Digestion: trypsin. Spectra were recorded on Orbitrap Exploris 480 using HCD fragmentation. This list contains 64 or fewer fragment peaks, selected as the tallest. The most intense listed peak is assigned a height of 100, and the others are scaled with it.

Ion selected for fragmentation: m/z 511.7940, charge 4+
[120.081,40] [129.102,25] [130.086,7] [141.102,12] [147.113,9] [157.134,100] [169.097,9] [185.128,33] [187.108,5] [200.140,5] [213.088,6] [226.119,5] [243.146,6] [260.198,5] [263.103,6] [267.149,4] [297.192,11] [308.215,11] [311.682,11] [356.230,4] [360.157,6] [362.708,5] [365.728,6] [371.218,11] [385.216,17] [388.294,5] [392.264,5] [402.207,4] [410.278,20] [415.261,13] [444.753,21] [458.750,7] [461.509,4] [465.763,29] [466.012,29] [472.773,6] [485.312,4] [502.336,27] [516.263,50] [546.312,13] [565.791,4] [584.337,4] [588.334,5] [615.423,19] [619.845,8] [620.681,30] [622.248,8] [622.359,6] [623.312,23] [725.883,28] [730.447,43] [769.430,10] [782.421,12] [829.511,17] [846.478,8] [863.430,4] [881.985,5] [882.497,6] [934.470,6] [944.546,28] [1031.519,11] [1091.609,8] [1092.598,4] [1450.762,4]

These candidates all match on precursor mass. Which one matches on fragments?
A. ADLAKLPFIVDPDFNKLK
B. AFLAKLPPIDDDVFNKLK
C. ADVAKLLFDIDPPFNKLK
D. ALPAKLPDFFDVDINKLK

Candidate D. Matched b and y ion counts: 4 for A, 4 for B, 5 for C and 23 for D.

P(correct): 99%
Fragment assignments:
- 147.113: y1
- 260.198: y2
- 388.294: y3
- 502.336: y4
- 615.423: y5
- 308.215: y5 2+
- 730.447: y6
- 365.728: y6 2+
- 829.511: y7
- 415.261: y7 2+
- 944.546: y8
- 472.773: y8 2+
- 1091.609: y9
- 546.312: y9 2+
- 619.845: y10 2+
- 1450.762: y12
- 725.883: y12 2+
- 782.421: y13 2+
- 846.478: y14 2+
- 881.985: y15 2+
- 588.334: y15 3+
- 620.681: y16 3+
- 465.763: y16 4+
- 185.128: b2
- 129.102: y1-H2O
- 130.086: y1-NH3
- 485.312: y4-NH3
- 157.134: a2
- 141.102: int. PA-CO
- 169.097: int. PA
- 200.140: int. AK
- 213.088: int. PD
- 243.146: int. NK
- 263.103: int. DF
- 297.192: int. PAK
- 356.230: int. INK
- 360.157: int. PDF
- 410.278: int. LPAK
- 622.248: int. PDFFD
- 622.359: int. PAKLPD
- 120.081: Imm-F
- 466.012: y16 4+ iso1